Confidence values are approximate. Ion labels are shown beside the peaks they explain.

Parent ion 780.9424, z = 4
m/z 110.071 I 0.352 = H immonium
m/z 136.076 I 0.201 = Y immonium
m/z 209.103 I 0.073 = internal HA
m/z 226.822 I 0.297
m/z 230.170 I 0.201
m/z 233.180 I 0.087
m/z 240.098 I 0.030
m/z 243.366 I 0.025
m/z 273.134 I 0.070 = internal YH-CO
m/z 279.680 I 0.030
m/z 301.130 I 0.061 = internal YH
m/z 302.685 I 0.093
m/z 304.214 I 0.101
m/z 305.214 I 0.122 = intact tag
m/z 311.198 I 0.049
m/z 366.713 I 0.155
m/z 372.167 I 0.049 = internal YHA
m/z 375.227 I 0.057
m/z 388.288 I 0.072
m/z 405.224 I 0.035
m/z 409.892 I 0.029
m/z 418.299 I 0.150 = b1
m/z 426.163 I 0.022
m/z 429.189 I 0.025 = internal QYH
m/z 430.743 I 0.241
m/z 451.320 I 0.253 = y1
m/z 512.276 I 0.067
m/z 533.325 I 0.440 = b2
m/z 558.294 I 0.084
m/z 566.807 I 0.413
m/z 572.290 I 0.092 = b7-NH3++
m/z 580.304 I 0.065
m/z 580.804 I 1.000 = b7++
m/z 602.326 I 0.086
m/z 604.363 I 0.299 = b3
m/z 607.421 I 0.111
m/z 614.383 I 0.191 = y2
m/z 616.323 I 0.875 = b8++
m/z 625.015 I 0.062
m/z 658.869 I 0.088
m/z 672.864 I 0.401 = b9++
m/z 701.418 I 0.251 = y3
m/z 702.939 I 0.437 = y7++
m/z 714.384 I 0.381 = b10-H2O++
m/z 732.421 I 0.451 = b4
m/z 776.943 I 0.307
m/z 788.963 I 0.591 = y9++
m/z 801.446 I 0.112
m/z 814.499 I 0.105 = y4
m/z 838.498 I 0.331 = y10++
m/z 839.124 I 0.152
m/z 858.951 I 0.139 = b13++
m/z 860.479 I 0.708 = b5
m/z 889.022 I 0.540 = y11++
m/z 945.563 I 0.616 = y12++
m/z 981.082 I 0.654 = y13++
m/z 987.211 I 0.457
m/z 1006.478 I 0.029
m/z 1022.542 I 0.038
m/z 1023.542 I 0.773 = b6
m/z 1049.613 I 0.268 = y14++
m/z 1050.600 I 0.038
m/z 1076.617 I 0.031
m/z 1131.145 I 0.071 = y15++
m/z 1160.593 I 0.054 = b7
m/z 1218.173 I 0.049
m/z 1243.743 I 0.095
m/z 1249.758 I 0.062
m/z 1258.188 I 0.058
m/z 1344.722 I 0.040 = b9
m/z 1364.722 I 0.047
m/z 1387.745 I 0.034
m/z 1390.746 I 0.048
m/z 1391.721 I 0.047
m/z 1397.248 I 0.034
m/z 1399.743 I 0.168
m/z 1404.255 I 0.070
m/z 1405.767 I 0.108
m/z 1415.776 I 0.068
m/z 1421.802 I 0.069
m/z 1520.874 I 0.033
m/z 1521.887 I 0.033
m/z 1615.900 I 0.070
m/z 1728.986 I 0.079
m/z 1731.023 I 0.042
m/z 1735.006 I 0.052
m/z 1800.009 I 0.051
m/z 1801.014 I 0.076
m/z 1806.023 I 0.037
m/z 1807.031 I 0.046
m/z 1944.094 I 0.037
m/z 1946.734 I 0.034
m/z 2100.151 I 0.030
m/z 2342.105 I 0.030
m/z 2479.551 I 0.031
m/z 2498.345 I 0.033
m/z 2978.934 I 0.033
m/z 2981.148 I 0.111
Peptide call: (+304.21)-LDAQQYHALTVGDK(+304.21)GTLSYK(+304.21)
Estimated probability: 99%
Also possible: none close
Molecular formula: C122[13C]21H229N29[15N]6O41; Share of listed intensity explained: 67%; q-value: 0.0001; Measured neutral mass: 3119.740 Da; Residues whose order the peaks leave open: G12-D13, K14-T16

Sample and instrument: Digest: trypsin. The instrument was Orbitrap Fusion Lumos.